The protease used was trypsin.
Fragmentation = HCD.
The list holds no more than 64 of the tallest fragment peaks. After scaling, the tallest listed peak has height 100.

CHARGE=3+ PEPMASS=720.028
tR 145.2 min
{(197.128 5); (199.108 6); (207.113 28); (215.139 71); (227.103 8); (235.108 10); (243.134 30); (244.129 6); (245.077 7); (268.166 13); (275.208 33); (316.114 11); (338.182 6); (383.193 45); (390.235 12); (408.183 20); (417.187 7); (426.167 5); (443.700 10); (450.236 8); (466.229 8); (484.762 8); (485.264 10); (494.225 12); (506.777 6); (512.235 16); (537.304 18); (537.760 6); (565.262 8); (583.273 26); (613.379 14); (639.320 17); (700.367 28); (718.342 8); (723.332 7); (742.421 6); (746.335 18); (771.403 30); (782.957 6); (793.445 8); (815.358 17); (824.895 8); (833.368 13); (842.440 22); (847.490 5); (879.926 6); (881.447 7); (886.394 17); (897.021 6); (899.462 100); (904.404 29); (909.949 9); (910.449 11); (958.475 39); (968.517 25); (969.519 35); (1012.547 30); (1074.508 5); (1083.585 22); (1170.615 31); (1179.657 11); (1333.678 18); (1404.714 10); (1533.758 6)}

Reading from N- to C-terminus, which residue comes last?
The residue is lysine (K).

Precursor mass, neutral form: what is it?
2157.062 Da. Working: subtract the proton mass 1.00728 from the m/z, then multiply by 3.

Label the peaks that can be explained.
y2 +KK: 275.208
y3 +D: 390.235
y4 +F: 537.304
y5 +Y: 700.367
y6 +A: 771.403
y7 +A: 842.440
y8 +G: 899.462
y8++: 450.236
y9 +L: 1012.547
y9++: 506.777
y10 +A: 1083.585
y11 +S: 1170.615
y12 +Y: 1333.678
y13 +A: 1404.714
y14 +E: 1533.758
y15++ +D: 824.895
y16++ +L: 881.447
y17++ +G: 909.949
y18++ +P: 958.475
y18+++: 639.320
b2 +LE: 243.134
a2: 215.139
int(EP-CO): 199.108
int(AY-CO): 207.113
int(EP): 227.103
int(AY): 235.108
int(DK): 244.129
int(DE): 245.077
int(PGL): 268.166
int(DEA): 316.114
int(PGLD): 383.193
int(YFD): 426.167
int(PGLDE): 512.235
int(PGLDEA): 583.273
y17++ M+1: 910.449

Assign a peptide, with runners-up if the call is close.
LEPGLDEAYSALGAAYFDKK
Estimated confidence: 0.99
Could also be: none